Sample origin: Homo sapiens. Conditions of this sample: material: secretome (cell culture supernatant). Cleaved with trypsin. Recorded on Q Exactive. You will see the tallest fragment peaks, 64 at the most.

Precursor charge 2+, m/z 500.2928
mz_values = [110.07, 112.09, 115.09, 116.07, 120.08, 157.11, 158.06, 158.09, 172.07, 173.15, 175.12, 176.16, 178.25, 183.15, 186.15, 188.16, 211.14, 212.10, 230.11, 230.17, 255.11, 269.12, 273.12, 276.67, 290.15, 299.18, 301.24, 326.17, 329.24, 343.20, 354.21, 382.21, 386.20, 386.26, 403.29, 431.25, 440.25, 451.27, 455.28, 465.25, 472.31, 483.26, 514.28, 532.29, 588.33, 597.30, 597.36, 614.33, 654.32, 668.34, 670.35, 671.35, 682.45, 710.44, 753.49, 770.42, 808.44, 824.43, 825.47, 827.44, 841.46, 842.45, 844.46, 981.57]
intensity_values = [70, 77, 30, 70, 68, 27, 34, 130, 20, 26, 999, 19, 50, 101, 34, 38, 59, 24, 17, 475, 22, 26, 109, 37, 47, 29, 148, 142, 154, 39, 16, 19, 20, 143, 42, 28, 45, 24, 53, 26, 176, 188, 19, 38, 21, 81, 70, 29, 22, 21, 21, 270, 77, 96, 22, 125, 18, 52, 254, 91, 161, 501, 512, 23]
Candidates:
1) [+229.1629]-VGNPLDR, probability 0.95
Mods: a TMT 6/10/11-plex tag on the N-terminus
Molecular formula: C40[13C]4H75N12[15N]O13
Calculated monoisotopic mass: 998.5712 Da
Precursor error: -0.1 ppm
Intensity explained: 62%
Backbone bonds with an ion: 5 of 6
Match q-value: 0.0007
Stretches of unproven order: N3-P4
Explained peaks: 175.12 y1, 230.17 intact tag, 671.35 y6, 825.47 b6, 483.26 y4-NH3, 472.31 a3, 329.24 b1, 301.24 a1, 386.26 b2, 326.17 int. PLD, 158.09 y1-NH3, 273.12 y2-NH3, 183.15 int. PL-CO, 710.44 b5, 597.30 y5-NH3, 112.09 imm(R-NH3), 682.45 a5, 597.36 b4, 211.14 int. PL, 290.15 y2, 614.33 y5, 157.11 y1-H2O, 269.12 int. GNP, 212.10 int. NP, 654.32 y6-NH3, 172.07 int. GN, 386.20 y3-NH3, 382.21 int. GNPL, 808.44 b6-NH3